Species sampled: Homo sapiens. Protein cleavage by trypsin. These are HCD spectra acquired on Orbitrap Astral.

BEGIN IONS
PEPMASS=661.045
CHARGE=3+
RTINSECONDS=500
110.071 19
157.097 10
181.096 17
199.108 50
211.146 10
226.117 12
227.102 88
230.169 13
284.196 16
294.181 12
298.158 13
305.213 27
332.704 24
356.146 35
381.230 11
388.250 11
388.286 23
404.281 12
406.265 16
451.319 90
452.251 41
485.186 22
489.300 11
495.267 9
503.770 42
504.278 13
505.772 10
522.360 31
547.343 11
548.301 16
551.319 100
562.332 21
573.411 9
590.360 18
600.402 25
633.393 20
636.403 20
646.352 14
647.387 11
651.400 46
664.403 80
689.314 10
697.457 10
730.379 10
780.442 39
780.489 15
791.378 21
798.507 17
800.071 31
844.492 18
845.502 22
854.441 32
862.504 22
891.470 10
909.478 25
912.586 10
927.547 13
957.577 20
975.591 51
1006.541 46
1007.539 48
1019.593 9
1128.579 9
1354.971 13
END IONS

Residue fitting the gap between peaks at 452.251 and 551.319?
Delta = 99.068; match: valine (V) (residue mass 99.068).

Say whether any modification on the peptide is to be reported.
Yes. On the peptide: a TMTpro tag on the N-terminus, oxidation on M1 and a TMTpro tag on K12.

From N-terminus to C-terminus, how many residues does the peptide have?
The peptide has 12 residues.

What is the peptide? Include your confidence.
[TMTpro]-M[Oxidation]VLPTIPEEEAK[TMTpro] - 99%

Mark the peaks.
  451.319 y1 +K[TMTpro]
  522.360 y2 +A
  651.400 y3 +E
  780.442 y4 +E
  909.478 y5 +E
  1006.541 y6 +P
  503.770 y6++
  452.251 b1 +[TMTpro]-M[Oxidation]
  551.319 b2 +V
  664.403 b3 +L
  862.504 b5 +PT
  975.591 b6 +I
  633.393 y3-H2O
  891.470 y5-H2O
  495.267 y6-NH3++
  600.402 b3-CH4SO
  697.457 b4-CH4SO
  798.507 b5-CH4SO
  844.492 b5-H2O
  957.577 b6-H2O
  636.403 a3
  181.096 PT-H2O internal
  199.108 PT internal
  211.146 LP internal
  227.102 PE internal
  356.146 PEE internal
  485.186 PEEE internal
  305.213 intact tag
  1007.539 y6 isotope